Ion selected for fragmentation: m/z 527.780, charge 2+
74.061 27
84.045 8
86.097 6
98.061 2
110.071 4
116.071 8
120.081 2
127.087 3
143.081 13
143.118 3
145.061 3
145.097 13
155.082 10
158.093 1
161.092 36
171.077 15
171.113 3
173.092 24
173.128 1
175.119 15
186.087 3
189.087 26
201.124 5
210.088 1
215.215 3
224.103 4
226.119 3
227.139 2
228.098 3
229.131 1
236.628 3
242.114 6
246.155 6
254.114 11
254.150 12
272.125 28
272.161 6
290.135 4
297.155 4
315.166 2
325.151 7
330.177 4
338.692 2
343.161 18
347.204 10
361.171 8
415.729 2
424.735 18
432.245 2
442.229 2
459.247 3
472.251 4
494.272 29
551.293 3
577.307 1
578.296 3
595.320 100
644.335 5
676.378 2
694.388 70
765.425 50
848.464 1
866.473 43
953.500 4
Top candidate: TSTAVTFTAR (high, 99%)
Molecular formula: C45H75N13O16
Monoisotopic mass: 1053.5455 Da
Protein: Aminopeptidase N (FRAAL1858, Q0RPM3)
Protein positions: 37-46
Precursor neutral mass: 1053.545 Da
Identified fragments: 175.119 is y_1, 246.155 is y_2, 347.204 is y_3, 494.272 is y_4, 595.320 is y_5, 694.388 is y_6, 765.425 is y_7, 866.473 is y_8, 953.500 is y_9, 189.087 is b_2, 290.135 is b_3, 361.171 is b_4, 158.093 is y_1-NH3, 229.131 is y_2-NH3, 330.177 is y_3-NH3, 577.307 is y_5-H2O, 578.296 is y_5-NH3, 676.378 is y_6-H2O, 338.692 is y_6-H2O 2+, 848.464 is y_8-H2O, 424.735 is y_8-H2O 2+, 171.077 is b_2-H2O, 272.125 is b_3-H2O, 343.161 is b_4-H2O, 442.229 is b_5-H2O, 74.061 is a_1, 161.092 is a_2, 143.118 is int AV-CO, 145.097 is int TA-CO, 155.082 is int TA-H2O, 171.113 is int AV, 173.092 is int TA, 173.128 is int VT-CO, 201.124 is int VT, 254.150 is int TAV-H2O, 272.161 is int TAV, 120.081 is immonium F

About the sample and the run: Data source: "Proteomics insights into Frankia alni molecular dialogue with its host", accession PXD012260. Organism: Frankia alni ACN14a. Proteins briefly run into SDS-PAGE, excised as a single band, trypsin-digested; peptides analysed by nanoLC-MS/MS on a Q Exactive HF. The sample: strain: ACN14a. Peptides were produced with trypsin as the protease.